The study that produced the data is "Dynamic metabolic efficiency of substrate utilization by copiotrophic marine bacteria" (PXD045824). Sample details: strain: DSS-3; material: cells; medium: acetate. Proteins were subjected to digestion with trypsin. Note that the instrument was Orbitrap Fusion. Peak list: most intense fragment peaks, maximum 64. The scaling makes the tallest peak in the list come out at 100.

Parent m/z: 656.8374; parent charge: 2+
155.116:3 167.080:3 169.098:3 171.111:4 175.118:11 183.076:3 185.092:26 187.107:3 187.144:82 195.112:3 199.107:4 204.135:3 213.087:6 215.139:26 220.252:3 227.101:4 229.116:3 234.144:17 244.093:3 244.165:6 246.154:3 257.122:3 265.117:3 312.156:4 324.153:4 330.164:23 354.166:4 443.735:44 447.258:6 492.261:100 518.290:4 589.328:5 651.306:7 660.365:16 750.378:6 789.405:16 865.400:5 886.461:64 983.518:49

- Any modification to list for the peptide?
  The answer is no.

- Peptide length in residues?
  It has 13 residues.

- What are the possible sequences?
  TLDPPEAAANVSK
How sure: very high, 99%
Next best: none close

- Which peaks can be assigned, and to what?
  internal-VS-H2O: 169.098
internal-DP-CO: 185.092
internal-VS: 187.107
a2: 187.144
internal-PP: 195.112
internal-PE-CO: 199.107
internal-DP: 213.087
b2: 215.139
internal-PE: 227.101
internal-LD: 229.116
y2: 234.144
internal-AAN: 257.122
b3-H2O: 312.156
internal-PPE: 324.153
b3: 330.164
y9^2: 443.735
y4: 447.258
y10^2: 492.261
y5: 518.290
y6: 589.328
y7: 660.365
y8: 789.405
y9: 886.461
y10: 983.518

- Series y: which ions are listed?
  y2, y4, y5, y6, y7, y8, y9 and y10.

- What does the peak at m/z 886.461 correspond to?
  At m/z 886.461 the ion is y9, which denotes the last 9 residues (PEAAANVSK), charge 1+.